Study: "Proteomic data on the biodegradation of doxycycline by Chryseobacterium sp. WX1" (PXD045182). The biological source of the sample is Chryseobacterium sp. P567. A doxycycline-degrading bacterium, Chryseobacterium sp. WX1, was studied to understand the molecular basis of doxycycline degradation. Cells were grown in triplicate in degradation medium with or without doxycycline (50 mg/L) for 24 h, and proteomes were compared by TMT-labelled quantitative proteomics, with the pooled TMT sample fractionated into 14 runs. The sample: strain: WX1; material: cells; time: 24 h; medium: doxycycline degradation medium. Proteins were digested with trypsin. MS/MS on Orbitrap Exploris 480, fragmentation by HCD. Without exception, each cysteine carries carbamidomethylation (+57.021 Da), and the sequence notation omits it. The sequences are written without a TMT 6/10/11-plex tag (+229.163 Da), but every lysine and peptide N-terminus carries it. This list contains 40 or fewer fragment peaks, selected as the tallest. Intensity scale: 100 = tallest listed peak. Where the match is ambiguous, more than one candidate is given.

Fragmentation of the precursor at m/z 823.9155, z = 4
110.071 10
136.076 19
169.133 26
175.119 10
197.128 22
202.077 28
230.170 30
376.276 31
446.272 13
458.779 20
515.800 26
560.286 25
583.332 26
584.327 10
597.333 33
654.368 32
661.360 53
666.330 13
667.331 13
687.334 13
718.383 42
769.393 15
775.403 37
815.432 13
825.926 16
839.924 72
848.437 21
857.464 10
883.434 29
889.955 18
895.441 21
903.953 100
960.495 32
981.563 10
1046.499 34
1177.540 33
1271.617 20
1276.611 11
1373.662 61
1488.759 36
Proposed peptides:
1) VDKDNYQNNEQLPVMYNDAHASLR, high
Modifications: only the fixed ones; Mass error: -0.6 ppm; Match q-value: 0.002; Measured neutral mass: 3291.633 Da
Identified fragments: 175.119 y1, 446.272 y4, 583.332 y5, 654.368 y6, 769.393 y7, 883.434 y8, 1046.499 y9, 1177.540 y10, 1276.611 y11, 1373.662 y12, 687.334 y12(2+), 458.779 b4(2+), 515.800 b5(2+), 597.333 b6(2+), 661.360 b7(2+), 718.383 b8(2+), 775.403 b9(2+), 839.924 b10(2+), 903.953 b11(2+), 960.495 b12(2+), 895.441 b11-17(2+), 169.133 internal-PV-28, 197.128 internal-PV, 110.071 imm. H, 136.076 imm. Y, 230.170 cleaved tag